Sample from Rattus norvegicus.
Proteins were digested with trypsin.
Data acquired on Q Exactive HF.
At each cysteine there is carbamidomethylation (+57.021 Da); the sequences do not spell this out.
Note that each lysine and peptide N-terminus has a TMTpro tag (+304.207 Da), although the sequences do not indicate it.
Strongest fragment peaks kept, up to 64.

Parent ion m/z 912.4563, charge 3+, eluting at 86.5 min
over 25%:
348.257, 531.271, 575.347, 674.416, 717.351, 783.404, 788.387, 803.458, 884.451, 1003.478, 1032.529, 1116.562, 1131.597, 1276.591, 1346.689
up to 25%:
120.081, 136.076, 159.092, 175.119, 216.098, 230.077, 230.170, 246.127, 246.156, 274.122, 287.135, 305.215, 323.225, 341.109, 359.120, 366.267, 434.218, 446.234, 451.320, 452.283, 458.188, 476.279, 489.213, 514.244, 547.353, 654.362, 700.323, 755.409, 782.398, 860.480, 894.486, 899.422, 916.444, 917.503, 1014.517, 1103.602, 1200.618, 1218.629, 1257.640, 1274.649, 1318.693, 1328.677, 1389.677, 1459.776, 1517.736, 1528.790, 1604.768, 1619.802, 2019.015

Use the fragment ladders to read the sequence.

Since the precursor at m/z 912.4563 has charge 3+, its neutral mass is 2734.347 Da.

Take water plus a proton (19.018) as the start and read the y series from the C-terminus:
y1 175.119: +156.101 = R
y2 246.156: +71.037 = A
y4 434.218: +188.062 = maybe G + M, or S + T; order not shown
y5 531.271: +97.053 = P
y6 717.351: +186.080 = W
y7 788.387: +71.036 = A
y8 916.444: +128.057 = Q
y9 1003.478: +87.034 = S
y10 1116.562: +113.084 = L/I
y11 1276.591: +160.029 = C(+57.02)
y12 1389.677: +113.086 = L/I
y(n) 1517.736: +128.059 = maybe Q, or A + G; order not shown
y(n) 1604.768: +87.032 = S
Remaining mass between the last y ion and MH+: 1130.59 = a stretch that the mass alone does not identify

b fragments, read from the N-terminus, starting with one proton (1.007):
b2 476.279: +475.272 = maybe G + N, after taking off the terminal +304.21; order not shown
b3 575.347: +99.068 = V
b4 674.416: +99.069 = V
b5 803.458: +129.042 = E
b6 860.480: +57.022 = G
b7 917.503: +57.023 = G
b8 1032.529: +115.026 = D
b9 1131.597: +99.068 = V
b10 1218.629: +87.032 = S
b(n) 1346.689: +128.060 = maybe Q, or A + G; order not shown
b(n) 1459.776: +113.087 = L/I
b(n) 1619.802: +160.026 = C(+57.02)
b(n) 2019.015: +399.213 = a stretch that the mass alone does not identify

Partial sequence: <gap 475.272>VVEGGDVS<gap 128.060>LCLSQAWP<gap 188.062>AR. Any L could be I.

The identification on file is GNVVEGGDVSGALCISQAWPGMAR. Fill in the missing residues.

475.272 Da is (tmtpro)-GN, whose residues add up to 475.272.
128.060 Da is GA, whose residues add up to 128.059.
188.062 Da is GM, whose residues add up to 188.062.
Total: 2734.349 Da calculated, 2734.347 Da from the precursor.

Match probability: 0.99
Ion assignments:
m/z 159.092: W immonium
m/z 175.119: y1
m/z 216.098: internal SQ
m/z 230.077: internal GGD
m/z 246.127: internal LC-CO
m/z 246.156: y2
m/z 274.122: internal LC
m/z 287.135: internal SQA
m/z 305.215: intact tag
m/z 359.120: internal EGGD
m/z 434.218: y4
m/z 476.279: b2
m/z 489.213: internal CISQ
m/z 514.244: y5-NH3
m/z 531.271: y5
m/z 547.353: a3
m/z 575.347: b3
m/z 674.416: b4
m/z 700.323: y6-NH3
m/z 717.351: y6
m/z 788.387: y7
m/z 803.458: b5
m/z 860.480: b6
m/z 899.422: y8-NH3
m/z 916.444: y8
m/z 917.503: b7
m/z 1003.478: y9
m/z 1014.517: b8-H2O
m/z 1032.529: b8
m/z 1103.602: a9
m/z 1116.562: y10
m/z 1131.597: b9
m/z 1200.618: b10-H2O
m/z 1218.629: b10
m/z 1257.640: b11-H2O
m/z 1276.591: y11
m/z 1318.693: a12
m/z 1328.677: b12-H2O
m/z 1346.689: b12
m/z 1389.677: y12
m/z 1459.776: b13
m/z 1517.736: y14
m/z 1604.768: y15
m/z 1619.802: b14
m/z 2019.015: b18